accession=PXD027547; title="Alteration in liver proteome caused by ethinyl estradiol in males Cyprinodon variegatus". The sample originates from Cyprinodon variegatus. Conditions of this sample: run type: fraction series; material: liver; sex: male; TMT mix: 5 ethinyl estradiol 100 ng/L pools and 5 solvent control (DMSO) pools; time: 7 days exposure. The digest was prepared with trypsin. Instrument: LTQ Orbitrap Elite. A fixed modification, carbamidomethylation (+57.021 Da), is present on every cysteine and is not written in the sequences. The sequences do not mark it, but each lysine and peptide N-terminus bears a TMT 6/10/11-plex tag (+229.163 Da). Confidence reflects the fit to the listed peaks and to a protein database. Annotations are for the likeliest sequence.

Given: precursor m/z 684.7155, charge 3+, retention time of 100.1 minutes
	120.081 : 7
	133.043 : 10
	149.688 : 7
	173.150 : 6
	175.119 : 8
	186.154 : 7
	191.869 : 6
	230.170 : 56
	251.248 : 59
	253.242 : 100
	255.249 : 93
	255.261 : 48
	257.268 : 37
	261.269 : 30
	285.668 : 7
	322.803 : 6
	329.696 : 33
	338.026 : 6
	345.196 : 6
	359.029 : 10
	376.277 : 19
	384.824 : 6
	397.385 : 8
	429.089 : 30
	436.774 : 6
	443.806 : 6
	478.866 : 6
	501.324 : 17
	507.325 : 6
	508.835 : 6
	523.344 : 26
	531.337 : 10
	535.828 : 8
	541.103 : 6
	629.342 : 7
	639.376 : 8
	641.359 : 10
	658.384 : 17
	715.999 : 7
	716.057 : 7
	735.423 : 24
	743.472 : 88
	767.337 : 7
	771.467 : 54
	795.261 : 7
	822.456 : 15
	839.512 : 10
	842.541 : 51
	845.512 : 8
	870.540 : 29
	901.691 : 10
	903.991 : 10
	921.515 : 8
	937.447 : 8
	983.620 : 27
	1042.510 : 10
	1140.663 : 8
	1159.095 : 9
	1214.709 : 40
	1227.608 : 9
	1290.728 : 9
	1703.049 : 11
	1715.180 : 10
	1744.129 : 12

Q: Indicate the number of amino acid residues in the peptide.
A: Number of residues: 14.

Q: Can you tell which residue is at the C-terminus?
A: That is lysine (K).

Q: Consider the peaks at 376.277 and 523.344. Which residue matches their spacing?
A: The separation is 147.067, consistent with phenylalanine (F) at residue mass 147.068.

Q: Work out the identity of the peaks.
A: 376.277 y1, 523.344 y2, 735.423 y4, 822.456 y5, 658.384 b4, 329.696 b4^2, 771.467 b5, 870.540 b6, 983.620 b7, 535.828 b8^2, 641.359 b4-NH3, 743.472 a5, 842.541 a6, 120.081 immonium F, 133.043 immonium C(cam), 230.170 intact tag

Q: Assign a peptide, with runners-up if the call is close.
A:
#1 RGTNLVLSCSPDFK [very strong]

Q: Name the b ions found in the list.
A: b4, b5, b6, b7 and b8.

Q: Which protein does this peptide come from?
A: Soluble calcium-activated nucleotidase 1 (A0A3Q2E1T9), residues 339 to 352 (shared; other genes: 1).

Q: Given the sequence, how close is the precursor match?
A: The computed m/z is 684.7153; the error is therefore +0.4 ppm.

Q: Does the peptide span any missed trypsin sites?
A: The peptide has 1, after R1.